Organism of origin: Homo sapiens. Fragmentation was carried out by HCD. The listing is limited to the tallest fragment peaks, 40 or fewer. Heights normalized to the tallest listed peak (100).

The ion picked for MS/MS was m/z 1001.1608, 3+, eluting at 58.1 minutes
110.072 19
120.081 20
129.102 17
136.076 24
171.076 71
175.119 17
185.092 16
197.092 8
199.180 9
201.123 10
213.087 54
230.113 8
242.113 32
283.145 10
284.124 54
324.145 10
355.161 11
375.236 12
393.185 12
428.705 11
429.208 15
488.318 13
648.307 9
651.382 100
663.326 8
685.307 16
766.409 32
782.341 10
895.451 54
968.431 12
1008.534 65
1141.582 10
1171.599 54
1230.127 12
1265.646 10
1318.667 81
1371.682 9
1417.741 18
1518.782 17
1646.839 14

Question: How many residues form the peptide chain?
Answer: It has 25 residues.

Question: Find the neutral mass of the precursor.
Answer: First m/z − 1.00728, then × 3: 3000.461 Da.

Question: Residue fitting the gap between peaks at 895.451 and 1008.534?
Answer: The observed gap, 113.083, agrees with the residue mass of leucine or isoleucine (L/I), 113.084.

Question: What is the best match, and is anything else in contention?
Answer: STAPDAPYTHWKQTVFYLEDYLTVR, probability 99%

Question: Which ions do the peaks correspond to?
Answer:
imm H: 110.072
imm F: 120.081
imm Y: 136.076
b2-H2O: 171.076
y1: 175.119
int. PD-CO: 185.092
int. TV: 201.123
int. PD: 213.087
int. QT: 230.113
b3-H2O: 242.113
int. APD: 284.124
int. HW: 324.145
int. APDA: 355.161
y3: 375.236
y4: 488.318
y5: 651.382
int. PYTHW: 685.307
y6: 766.409
y7: 895.451
y8: 1008.534
y9: 1171.599
y19^2+: 1230.127
y20^2+: 1265.646
y10: 1318.667
y22^2+: 1371.682
y11: 1417.741
y12: 1518.782
y13: 1646.839

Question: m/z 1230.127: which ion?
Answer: The annotation at m/z 1230.127 is y19^2+, which stands for the last 19 residues (PYTHWKQTVFYLEDYLTVR), charge 2+.